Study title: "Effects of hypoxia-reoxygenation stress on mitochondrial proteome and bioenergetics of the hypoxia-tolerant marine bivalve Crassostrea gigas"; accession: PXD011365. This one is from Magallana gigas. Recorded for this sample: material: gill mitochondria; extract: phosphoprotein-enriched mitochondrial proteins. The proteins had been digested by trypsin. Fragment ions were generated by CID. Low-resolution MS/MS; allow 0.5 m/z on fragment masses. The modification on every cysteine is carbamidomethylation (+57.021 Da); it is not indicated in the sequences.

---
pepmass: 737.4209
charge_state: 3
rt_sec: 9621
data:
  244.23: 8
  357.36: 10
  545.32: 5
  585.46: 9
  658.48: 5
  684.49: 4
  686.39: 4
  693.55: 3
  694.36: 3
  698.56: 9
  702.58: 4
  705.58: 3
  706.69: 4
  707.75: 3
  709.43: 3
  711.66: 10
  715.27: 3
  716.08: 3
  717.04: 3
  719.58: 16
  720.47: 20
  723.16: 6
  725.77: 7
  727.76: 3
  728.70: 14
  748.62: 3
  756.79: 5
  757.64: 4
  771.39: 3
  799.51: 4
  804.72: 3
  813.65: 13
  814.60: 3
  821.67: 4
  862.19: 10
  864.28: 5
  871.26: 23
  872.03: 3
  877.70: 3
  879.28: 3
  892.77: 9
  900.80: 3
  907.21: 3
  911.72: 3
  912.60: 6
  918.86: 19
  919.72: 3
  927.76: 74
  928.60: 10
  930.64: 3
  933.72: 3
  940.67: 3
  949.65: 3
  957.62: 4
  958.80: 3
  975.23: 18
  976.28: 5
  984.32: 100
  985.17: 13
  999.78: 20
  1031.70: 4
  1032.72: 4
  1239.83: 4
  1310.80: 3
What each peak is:
y2 +PK	244.23
y3 +I	357.36
y5 +DI	585.46
y6 +L	698.56
y8 +CV	957.62
y12^2+	686.39
y13^2+ +G	715.27
y16^2+ +ANL	864.28
y17^2+ +G	892.77
y19^2+ +TI	999.78
b16^2+	813.65
b17^2+ +D	871.26
b18^2+ +I	927.76
b19^2+ +I	984.32
b17-18^2+	862.19
b18-18^2+	918.86
b19-18^2+	975.23
y8 13C	958.80
Top candidate: VLTIGANLGTALECVLDIIPK, 0.90
Mods: only the fixed ones | Explained intensity: 60% | Observed mass: 2209.241 Da